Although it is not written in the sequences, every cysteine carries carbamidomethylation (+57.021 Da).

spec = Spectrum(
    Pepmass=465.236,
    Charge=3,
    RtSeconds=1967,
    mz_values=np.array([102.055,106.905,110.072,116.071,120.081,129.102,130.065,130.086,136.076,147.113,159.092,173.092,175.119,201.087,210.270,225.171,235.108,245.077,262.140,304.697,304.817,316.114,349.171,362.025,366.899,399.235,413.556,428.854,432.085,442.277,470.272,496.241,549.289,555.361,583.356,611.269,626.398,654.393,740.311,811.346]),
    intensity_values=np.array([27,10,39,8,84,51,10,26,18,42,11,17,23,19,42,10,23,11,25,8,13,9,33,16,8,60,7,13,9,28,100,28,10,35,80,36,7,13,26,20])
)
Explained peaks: {"147.11": "y1 +K", "262.14": "y2 +D", "349.17": "y3 +S", "496.24": "y4 +F", "611.27": "y5 +D", "740.31": "y6 +E", "811.35": "y7 +A", "399.24": "b3 +RIE", "470.27": "b4 +A", "583.36": "b5 +L", "654.39": "b6 +A", "129.10": "y1-H2O", "130.09": "y1-NH3", "442.28": "a4", "555.36": "a5", "626.40": "a6", "173.09": "internal-EA-CO", "201.09": "internal-EA", "235.11": "internal-FS", "245.08": "internal-ED", "316.11": "internal-AED", "102.06": "immonium E", "120.08": "immonium F"}
Suggested sequence: RIEALAEDFSDK
Probability: 0.99
Monoisotopic mass: 1392.6885 Da
Matched intensity: 76%
Bonds covered: 9 of 11
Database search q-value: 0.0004
Source protein: Glutamine--fructose-6-phosphate aminotransferase [isomerizing] (glmS, Q8XEG2)
Taxon: Escherichia coli
Residues the ladder does not order: R1-E3

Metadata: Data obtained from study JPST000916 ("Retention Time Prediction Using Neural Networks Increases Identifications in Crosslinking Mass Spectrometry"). This sample is of Escherichia coli origin. The study develops a neural network (xiRT) to predict chromatographic retention times of crosslinked peptides and uses them to rescore crosslink identifications. Data come from a DSS-crosslinked E. coli lysate separated by SEC, SCX, hSAX and reversed-phase chromatography, and from a crosslinked Fanconi anaemia monoubiquitin ligase complex separated by SCX and reversed phase. Sample details: strain: K-12 BW25113; material: cell lysate (soluble high molecular weight proteome); treatment: crosslinked with disuccinimidyl suberate; extract: SEC fractions pooled, SCX and hSAX fractionation; fraction: SCX 18, hSAX 10. Enzyme used for proteolysis: trypsin. The measurements were made on Q Exactive.